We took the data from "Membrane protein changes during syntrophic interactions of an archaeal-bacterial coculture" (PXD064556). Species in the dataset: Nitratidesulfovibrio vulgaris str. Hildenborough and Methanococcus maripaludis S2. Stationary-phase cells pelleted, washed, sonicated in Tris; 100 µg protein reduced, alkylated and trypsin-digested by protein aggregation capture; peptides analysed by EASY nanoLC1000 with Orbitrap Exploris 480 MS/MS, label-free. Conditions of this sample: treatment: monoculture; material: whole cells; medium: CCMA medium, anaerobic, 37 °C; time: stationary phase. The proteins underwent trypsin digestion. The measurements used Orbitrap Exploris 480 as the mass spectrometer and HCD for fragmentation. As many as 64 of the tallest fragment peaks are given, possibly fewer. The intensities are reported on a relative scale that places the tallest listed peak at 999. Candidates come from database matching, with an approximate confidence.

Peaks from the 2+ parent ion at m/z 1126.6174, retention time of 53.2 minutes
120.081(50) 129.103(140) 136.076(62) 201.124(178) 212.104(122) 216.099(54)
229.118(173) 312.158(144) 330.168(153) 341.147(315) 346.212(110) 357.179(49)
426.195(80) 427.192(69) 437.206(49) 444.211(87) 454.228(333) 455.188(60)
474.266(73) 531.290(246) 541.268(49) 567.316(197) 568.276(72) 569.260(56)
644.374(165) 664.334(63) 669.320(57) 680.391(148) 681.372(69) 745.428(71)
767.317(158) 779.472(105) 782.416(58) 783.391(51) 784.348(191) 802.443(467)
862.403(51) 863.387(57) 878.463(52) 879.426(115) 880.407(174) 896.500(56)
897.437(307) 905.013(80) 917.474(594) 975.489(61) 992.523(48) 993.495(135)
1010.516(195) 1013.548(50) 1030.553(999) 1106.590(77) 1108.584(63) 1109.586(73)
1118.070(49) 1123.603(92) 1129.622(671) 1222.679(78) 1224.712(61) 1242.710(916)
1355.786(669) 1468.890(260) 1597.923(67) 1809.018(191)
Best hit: DLTNPNEIILVIDGTLGQQAK
Certainty: 0.99
Other candidates: none close
Theoretical neutral mass: 2251.2060 Da
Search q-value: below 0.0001
Source protein: Signal recognition particle 54 kDa protein (srp54, Q6LX03)
Protein positions: 208-228
Species: Methanococcus maripaludis
Neutral mass: 2251.220 Da
Order not shown by the fragments: D1-L2, Q19-K21
Fragment annotation:
m/z 129.10: y1-H2O
m/z 201.12: a2
m/z 212.10: internal NP
m/z 216.10: internal TN
m/z 229.12: b2
m/z 312.16: b3-H2O
m/z 330.17: b3
m/z 341.15: internal PNE
m/z 346.21: y3
m/z 357.18: internal NEI
m/z 426.20: b4-H2O
m/z 427.19: internal TNPN
m/z 444.21: b4
m/z 454.23: internal PNEI
m/z 455.19: internal NPNE
m/z 474.27: y4
m/z 531.29: y5
m/z 541.27: b5
m/z 567.32: internal PNEII
m/z 644.37: y6
m/z 745.43: y7
m/z 767.32: b7-NH3
m/z 784.35: b7
m/z 802.44: y8
m/z 879.43: b8-H2O
m/z 880.41: b8-NH3
m/z 896.50: y17-NH3²⁺
m/z 897.44: b8
m/z 905.01: y17²⁺
m/z 917.47: y9
m/z 992.52: b9-H2O
m/z 993.50: b9-NH3
m/z 1010.52: b9
m/z 1030.55: y10
m/z 1106.59: b10-NH3
m/z 1123.60: b10
m/z 1129.62: y11
m/z 1222.68: b11
m/z 1224.71: y12-H2O
m/z 1242.71: y12
m/z 1355.79: y13
m/z 1468.89: y14
m/z 1597.92: y15
m/z 1809.02: y17